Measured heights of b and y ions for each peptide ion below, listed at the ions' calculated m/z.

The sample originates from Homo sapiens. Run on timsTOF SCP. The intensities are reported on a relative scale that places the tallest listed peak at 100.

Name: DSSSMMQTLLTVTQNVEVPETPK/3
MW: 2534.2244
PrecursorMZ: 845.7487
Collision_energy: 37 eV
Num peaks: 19
345.213 75 y3
377.130 34 b4
508.171 50 b5
571.309 100 y5
621.322 76 y11^2
639.211 46 b6
670.377 39 y6
670.856 62 y12^2
721.380 45 y13^2
767.270 48 b7
799.420 54 y7
898.488 57 y8
949.017 52 y17^2
981.402 57 b9
1012.531 45 y9
1140.589 21 y10
1210.606 30 y22^2
1340.706 54 y12
1441.753 6 y13

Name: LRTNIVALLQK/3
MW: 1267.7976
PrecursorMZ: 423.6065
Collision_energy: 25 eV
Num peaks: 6
388.255 64 y3
485.283 100 b4
501.340 51 y4
572.377 41 y5
598.367 78 b5
671.445 31 y6

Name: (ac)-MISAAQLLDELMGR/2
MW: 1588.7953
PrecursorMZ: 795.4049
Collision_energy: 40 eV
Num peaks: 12
363.181 65 y3
374.174 94 b3
445.212 100 b4
476.265 97 y4
516.249 61 b5
605.308 79 y5
720.334 72 y6
833.419 65 y7
870.475 60 b8
946.503 58 y8
1074.561 45 y9
1145.598 63 y10

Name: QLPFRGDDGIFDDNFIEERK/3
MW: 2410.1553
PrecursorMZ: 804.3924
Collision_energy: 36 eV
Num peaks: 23
242.150 54 b2
303.214 67 y2
432.257 40 y3
493.738 83 b9^2
525.764 65 y8^2
550.280 50 b10^2
561.299 59 y4
583.278 36 y9^2
642.372 64 b5
656.812 82 y10^2
674.383 65 y5
699.394 42 b6
738.841 100 b13^2
799.378 70 y13^2
814.421 15 b7
821.452 35 y6
929.448 36 b8
935.495 14 y7
986.469 21 b9
1085.514 35 y18^2
1099.553 30 b10
1312.617 40 y10
1590.718 36 b14